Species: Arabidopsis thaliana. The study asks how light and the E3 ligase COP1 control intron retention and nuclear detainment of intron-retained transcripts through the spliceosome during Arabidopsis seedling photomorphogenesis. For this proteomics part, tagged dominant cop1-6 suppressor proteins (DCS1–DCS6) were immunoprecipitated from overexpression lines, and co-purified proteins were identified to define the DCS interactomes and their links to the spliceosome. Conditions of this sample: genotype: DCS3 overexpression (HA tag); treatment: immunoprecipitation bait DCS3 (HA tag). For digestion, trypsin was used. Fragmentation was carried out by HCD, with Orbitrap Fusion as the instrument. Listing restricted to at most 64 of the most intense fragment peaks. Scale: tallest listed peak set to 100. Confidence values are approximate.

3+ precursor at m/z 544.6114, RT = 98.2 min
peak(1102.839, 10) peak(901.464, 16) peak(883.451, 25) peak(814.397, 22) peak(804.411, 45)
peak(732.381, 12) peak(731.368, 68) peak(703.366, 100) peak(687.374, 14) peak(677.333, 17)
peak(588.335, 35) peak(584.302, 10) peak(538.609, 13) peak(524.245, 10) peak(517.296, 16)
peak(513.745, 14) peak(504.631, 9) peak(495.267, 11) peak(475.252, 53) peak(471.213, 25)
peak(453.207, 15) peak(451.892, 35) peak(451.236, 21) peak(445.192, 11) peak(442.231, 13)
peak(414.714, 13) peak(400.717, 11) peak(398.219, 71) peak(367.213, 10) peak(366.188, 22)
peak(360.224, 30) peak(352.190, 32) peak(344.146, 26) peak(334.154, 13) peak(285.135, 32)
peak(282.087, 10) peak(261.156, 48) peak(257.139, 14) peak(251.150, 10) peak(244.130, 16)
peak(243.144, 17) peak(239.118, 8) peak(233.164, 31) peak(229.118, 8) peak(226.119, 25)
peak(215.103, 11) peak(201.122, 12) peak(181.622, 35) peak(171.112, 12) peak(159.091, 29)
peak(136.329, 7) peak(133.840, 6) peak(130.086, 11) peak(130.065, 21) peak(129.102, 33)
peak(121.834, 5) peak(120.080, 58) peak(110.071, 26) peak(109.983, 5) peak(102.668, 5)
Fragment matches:
| m/z | ion |
|---|---|
| 360.224 | y(3) |
| 475.252 | y(4) |
| 588.335 | y(5) |
| 703.366 | y(6) |
| 804.411 | y(7) |
| 901.464 | y(8) |
| 451.236 | y(8)²⁺ |
| 398.219 | b(3) |
| 731.368 | b(5) |
| 366.188 | b(5)²⁺ |
| 414.714 | b(6)²⁺ |
| 129.102 | y(1)-H2O |
| 130.086 | y(1)-NH3 |
| 243.144 | y(2)-H2O |
| 244.130 | y(2)-NH3 |
| 883.451 | y(8)-H2O |
| 442.231 | y(8)-H2O²⁺ |
| 513.745 | b(8)-H2O²⁺ |
| 677.333 | b(11)-H2O²⁺ |
| 233.164 | a(2) |
| 538.609 | parent-H2O³⁺ |
| 201.122 | DL-CO internal |
| 215.103 | DV internal |
| 229.118 | DL internal |
| 251.150 | LH internal |
| 257.139 | HF-CO internal |
| 285.135 | HF internal |
| 334.154 | FW internal |
| 344.146 | DLD internal |
| 445.192 | TDLD internal |
| 471.213 | HFW internal |
| 584.302 | LHFW internal |
| 110.071 | imm. H |
| 120.080 | imm. F |
| 159.091 | imm. W |
Leading candidate: FLHFWPTDLDVNK - 99%
Share of listed intensity explained: 71%; Bonds covered: 7 of 12; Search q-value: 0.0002; Neutral mass: 1630.812 Da; Order not fixed by the main ion series: F1-H3, F4-W5, V11-K13